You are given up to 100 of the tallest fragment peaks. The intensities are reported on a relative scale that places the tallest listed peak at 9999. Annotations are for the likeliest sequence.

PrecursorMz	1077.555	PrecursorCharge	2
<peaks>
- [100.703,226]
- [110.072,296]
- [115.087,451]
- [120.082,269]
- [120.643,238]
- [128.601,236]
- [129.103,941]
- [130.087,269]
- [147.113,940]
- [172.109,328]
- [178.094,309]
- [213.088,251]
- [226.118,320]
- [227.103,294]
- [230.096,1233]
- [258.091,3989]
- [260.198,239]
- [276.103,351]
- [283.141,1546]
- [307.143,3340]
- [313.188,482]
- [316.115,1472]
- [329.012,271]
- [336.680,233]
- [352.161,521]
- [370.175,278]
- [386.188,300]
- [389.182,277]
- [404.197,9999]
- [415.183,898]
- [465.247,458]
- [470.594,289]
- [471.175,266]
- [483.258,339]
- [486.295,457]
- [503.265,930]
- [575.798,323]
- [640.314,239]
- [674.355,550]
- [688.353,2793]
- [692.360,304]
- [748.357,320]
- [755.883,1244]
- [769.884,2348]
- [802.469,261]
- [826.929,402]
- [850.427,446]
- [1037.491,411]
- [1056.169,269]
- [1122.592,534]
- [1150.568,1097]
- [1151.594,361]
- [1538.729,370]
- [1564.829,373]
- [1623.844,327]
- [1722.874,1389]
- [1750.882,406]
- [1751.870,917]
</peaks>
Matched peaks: y3 404.197; int(PC[+57.0215]) 258.091; y2 307.143; b12(2+) 688.353; b13(2+) 769.884; b3 316.115; int(PC[+57.0215]-CO) 230.096; y1-H2O 129.103; y1 147.113; y4 503.265; b4 415.183; b10(2+) 575.798; int(PQ) 226.118; b7-H2O 748.357; y3-H2O 386.188; imm(H) 110.072; int(PQY) 389.182; y1-NH3 130.087
Best match: ADEVLTHDRIPQYIVPC[+57.0215]K
Estimated probability: 0.99
Molecular formula: C95H152N26O29S
Bonds covered: 9 of 17
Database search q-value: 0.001
Organism: Neurospora crassa
Precursor neutral mass: 2153.095 Da
Residues whose order the peaks leave open: A1-E3, L5-I10, P11-Q12

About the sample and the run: This sample is of Neurospora crassa origin. Conditions of this sample: strain: FGSC 2489; genotype: wild type; medium: Vogel's salts, pre-grown on 2% sucrose; treatment: D-xylose; dose: 2 mM; time: 2 minute. The protein sample was treated with trypsin for digestion. Acquisition was done on Q Exactive.